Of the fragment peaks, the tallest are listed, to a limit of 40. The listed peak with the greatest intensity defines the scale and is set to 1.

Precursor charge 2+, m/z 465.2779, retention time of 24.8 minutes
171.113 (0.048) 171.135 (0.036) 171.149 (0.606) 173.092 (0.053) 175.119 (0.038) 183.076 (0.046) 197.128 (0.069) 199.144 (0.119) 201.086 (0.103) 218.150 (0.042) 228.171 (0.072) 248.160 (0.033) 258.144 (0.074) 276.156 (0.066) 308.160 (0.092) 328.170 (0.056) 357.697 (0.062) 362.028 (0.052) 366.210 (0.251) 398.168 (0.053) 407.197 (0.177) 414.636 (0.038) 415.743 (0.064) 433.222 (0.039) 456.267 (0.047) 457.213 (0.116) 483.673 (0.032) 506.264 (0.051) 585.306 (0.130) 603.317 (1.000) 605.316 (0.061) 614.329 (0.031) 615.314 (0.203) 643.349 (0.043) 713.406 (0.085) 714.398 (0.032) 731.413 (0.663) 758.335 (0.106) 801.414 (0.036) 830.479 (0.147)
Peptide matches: {"VVKPVMEK": 0.99}
Modified residues: none; Chemical formula: C42H76N10O11S; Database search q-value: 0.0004; From protein: Ketol-acid reductoisomerase (NADP(+)) (ilvC, O67289); Residues: 269-276
Peaks accounted for: a2 (171.15), internal-PV (197.13), b2 (199.14), internal-VK (228.17), y2-H2O (258.14), y2 (276.16), internal-PVM (328.17), y6-NH3^2 (357.70), y6^2 (366.21), y3 (407.20), y7^2 (415.74), internal-KPVM (456.27), internal-PVME (457.21), y4 (506.26), y5-H2O (585.31), y5 (603.32), y6-H2O (713.41), y6 (731.41), y7 (830.48)

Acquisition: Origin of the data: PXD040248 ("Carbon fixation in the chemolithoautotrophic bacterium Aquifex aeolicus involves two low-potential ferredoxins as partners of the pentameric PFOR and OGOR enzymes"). Organism(s): Aquifex aeolicus. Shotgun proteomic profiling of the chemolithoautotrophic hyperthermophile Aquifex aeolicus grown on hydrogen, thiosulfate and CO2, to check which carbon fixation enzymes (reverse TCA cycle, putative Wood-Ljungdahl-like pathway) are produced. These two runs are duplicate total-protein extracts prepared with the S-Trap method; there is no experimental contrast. Sample details: strain: VF5; material: cells; medium: SME mineral medium with thiosulfate under H2/CO2; time: late exponential phase; extract: total protein extract (5% SDS), S-Trap digestion. Digestion enzyme: trypsin. Instrument used: Q Exactive. Fragmentation used: HCD.